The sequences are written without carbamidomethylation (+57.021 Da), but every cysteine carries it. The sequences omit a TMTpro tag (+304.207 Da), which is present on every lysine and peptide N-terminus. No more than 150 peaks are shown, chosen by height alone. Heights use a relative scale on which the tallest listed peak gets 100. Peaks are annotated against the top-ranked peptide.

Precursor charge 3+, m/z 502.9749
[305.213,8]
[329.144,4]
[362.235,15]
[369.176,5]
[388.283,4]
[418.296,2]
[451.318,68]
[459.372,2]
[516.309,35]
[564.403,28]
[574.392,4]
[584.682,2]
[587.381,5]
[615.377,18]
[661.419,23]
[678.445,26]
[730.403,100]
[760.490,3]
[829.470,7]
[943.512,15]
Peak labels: 451.32 y1 +K, 564.40 y2 +L, 678.45 y3 +N, 362.24 b1 +G, 516.31 b3 +PG, 615.38 b4 +V, 730.40 b5 +D, 829.47 b6 +V, 943.51 b7 +N, 661.42 y3-NH3, 760.49 y4-NH3, 587.38 a4, 329.14 DVN internal, 369.18 PGVD internal, 305.21 intact tag
Interpretation: GPGVDVNLK
P(correct): 99%
Competing matches: none in contention
Formula: C55[13C]14H117N13[15N]4O19; Calculated monoisotopic mass: 1505.9063 Da; Precursor error: -2.3 ppm; Share of listed intensity explained: 96%; Backbone bonds with an ion: 7 of 8; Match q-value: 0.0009; Precursor neutral mass: 1505.903 Da; Order not fixed by the main ion series: P2-G3

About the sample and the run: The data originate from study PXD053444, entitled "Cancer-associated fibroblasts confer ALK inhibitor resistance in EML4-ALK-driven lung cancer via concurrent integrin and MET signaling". The sample under study is from Homo sapiens. Recorded for this sample: run type: fraction series; extract: whole proteome (no phospho-enrichment); tmt channels: vehicle (DMSO) or ALK inhibitor (AL1), monoculture or coculture with fibroblasts, 4 replicates each; fraction: 15. The peptides result from digestion with trypsin. MS/MS acquired on Q Exactive.